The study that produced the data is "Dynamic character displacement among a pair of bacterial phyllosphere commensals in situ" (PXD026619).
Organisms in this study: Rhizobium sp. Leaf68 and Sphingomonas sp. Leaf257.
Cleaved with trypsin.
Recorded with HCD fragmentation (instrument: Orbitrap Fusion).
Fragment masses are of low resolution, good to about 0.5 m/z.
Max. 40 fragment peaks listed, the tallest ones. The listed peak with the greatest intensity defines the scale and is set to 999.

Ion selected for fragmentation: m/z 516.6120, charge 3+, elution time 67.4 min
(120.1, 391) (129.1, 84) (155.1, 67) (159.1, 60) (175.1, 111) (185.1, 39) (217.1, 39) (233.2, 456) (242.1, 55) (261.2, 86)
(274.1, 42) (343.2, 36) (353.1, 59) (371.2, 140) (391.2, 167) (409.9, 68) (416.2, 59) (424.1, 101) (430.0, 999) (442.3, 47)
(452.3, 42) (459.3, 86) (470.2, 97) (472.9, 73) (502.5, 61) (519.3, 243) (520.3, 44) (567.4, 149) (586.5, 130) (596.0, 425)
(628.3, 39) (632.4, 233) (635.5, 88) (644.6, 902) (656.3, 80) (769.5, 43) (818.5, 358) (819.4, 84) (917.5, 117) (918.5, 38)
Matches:
1. LFPGSEVWIKSER (confidence 0.99)
Chemical formula: C72H110N18O20
Cleavages seen: 9 of 12
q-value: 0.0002
What each peak is: 120.1 immonium F, 159.1 immonium W, 175.1 y1, 233.2 a2, 261.2 b2, 391.2 y3, 409.9 y6(2+), 430.0 y11(3+), 519.3 y4, 520.3 y4 13C, 567.4 y9(2+), 596.0 y10(2+), 632.4 y5, 635.5 y11-18(2+), 644.6 y11(2+), 818.5 y6, 819.4 y6 13C, 917.5 y7, 918.5 y7 13C